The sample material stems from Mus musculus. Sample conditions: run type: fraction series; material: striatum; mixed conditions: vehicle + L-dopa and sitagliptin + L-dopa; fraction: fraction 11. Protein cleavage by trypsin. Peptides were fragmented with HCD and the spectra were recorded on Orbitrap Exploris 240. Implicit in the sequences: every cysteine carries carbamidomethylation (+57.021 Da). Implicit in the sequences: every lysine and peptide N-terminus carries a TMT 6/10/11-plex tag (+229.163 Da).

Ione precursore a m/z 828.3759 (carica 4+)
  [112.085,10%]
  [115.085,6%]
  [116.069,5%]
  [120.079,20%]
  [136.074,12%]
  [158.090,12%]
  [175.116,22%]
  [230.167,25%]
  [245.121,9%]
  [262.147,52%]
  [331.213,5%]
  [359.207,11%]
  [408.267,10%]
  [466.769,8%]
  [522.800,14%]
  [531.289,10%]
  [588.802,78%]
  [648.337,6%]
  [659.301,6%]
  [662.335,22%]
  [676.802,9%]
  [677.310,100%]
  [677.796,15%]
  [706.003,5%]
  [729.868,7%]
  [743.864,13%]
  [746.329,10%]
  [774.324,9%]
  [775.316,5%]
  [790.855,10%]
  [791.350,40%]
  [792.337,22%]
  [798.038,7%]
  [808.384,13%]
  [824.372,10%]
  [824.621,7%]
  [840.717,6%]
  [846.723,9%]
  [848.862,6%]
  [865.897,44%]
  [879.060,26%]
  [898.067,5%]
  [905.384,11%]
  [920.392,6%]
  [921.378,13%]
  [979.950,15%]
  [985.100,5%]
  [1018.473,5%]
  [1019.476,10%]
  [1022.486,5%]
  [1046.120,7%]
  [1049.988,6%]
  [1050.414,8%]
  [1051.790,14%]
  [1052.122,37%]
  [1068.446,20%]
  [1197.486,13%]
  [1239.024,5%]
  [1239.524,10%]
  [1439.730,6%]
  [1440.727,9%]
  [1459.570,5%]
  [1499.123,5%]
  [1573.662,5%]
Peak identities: 112.085 immonium R-NH3, 120.079 immonium F, 136.074 immonium Y, 158.090 y1-NH3, 175.116 y1, 230.167 tag ion, 245.121 y2-NH3, 262.147 y2, 331.213 a1, 359.207 b1, 466.769 b4^2, 531.289 b5^2, 588.802 b6^2, 659.301 y6-H2O, 662.335 b7^2, 676.802 y11^2, 677.310 y6, 743.864 b8^2, 774.324 y7-NH3, 790.855 y13^2, 791.350 y7, 808.384 b9^2, 840.717 b16^3, 865.897 b10^2, 920.392 y8, 979.950 b12^2
Top hit: ESKEEDFYEDLDRFEENGTQESR (confident)
Chemical formula: C135[13C]8H214N34[15N]2O54 | Precursor error: -17.2 ppm | Backbone bonds with an ion: 14 of 22 | Protein: Guanylate cyclase soluble subunit beta-1 (Gucy1b1, O54865) | Protein positions: 185-207 | Precursor neutral mass: 3309.474 Da | Order not shown by the fragments: S2-E4, L11-D12, R13-E15, G18-E21